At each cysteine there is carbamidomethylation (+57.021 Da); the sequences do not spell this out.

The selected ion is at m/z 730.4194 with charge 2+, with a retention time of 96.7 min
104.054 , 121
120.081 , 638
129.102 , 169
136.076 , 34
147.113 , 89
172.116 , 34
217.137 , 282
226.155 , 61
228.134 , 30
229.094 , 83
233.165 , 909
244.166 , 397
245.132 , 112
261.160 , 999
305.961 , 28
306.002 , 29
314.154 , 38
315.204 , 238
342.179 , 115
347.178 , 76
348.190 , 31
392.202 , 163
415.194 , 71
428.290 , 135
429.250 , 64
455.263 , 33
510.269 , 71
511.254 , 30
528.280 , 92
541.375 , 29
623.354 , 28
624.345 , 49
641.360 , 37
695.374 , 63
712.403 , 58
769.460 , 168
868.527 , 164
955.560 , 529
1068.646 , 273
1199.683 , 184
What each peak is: {"y1": 147.113, "y2": 244.166, "y3": 315.204, "y4": 428.290, "y5": 541.375, "y7": 769.460, "y8": 868.527, "y9": 955.560, "y10": 1068.646, "y11": 1199.683, "b2": 261.160, "b3": 392.202, "y1-H2O": 129.102, "y2-H2O": 226.155, "a2": 233.165, "LM-CO internal": 217.137, "NI internal": 228.134, "NN internal": 229.094, "LM internal": 245.132, "NNI internal": 342.179, "SVNN internal": 415.194, "NNIL internal": 455.263, "imm M": 104.054, "imm F": 120.081}
First choice: FLMLSVNNILAPK
Match probability: 99%
Mods: none
Cleavages seen: 10 of 12
From protein: DNA-directed RNA polymerase subunit beta' (rpoC, Q18CF3)
Location: 471-483
Neutral mass: 1458.824 Da
Stretches of unproven order: F1-L2

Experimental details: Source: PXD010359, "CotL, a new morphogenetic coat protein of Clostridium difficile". The sample was obtained from Clostridioides difficile 630. Sample details: strain: 630; material: spores; extract: total spore proteins, urea 8 M. Cleavage enzyme: trypsin. Note that the data were acquired on Q Exactive HF with HCD fragmentation.